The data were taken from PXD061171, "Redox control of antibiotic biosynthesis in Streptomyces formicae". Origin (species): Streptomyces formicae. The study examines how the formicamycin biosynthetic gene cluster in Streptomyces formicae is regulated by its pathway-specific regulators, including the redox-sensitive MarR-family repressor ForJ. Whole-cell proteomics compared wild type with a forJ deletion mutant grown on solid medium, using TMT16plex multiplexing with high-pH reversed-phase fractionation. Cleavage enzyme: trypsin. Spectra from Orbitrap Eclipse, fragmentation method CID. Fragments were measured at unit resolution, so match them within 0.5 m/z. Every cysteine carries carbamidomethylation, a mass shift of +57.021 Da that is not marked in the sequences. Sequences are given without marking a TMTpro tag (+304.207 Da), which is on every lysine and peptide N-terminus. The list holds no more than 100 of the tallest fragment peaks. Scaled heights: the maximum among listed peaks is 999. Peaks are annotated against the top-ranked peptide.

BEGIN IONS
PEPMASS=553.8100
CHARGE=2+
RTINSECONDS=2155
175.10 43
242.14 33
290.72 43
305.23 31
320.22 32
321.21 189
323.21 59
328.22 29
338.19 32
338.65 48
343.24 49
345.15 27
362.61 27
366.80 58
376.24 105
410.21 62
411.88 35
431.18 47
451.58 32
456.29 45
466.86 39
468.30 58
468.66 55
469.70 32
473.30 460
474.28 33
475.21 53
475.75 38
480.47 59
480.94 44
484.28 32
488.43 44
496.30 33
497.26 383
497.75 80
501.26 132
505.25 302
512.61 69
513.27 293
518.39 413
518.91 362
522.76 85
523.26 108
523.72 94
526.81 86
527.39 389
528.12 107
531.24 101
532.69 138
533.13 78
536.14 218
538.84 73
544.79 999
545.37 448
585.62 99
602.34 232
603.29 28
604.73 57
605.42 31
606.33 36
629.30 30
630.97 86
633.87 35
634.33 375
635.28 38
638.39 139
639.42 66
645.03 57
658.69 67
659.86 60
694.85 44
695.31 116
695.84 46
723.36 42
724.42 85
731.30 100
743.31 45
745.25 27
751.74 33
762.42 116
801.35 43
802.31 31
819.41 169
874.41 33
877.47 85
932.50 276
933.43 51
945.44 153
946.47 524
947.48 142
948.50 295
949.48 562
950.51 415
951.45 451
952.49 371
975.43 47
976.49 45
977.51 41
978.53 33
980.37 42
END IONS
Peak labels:
mz,ion
175.10,y1 +R
345.15,y3 +GL
473.30,y4 +Q
602.34,y5 +E
731.30,y6 +E
376.24,b1 +A
505.25,b2 +E
634.33,b3 +E
762.42,b4 +Q
819.41,b5 +G
932.50,b6 +L
328.22,y3-NH3
456.29,y4-NH3
801.35,b5-H2O
606.33,a3
544.79,precursor-H2O²⁺
474.28,y4 iso1
603.29,y5 iso1
635.28,b3 iso1
933.43,b6 iso1
Best hit: AEEQGLR
Assignment confidence: moderate
Other contenders: AEEQGIR - very weak
The sequence fits with Ile and with Leu.
Neutral mass: 1105.605 Da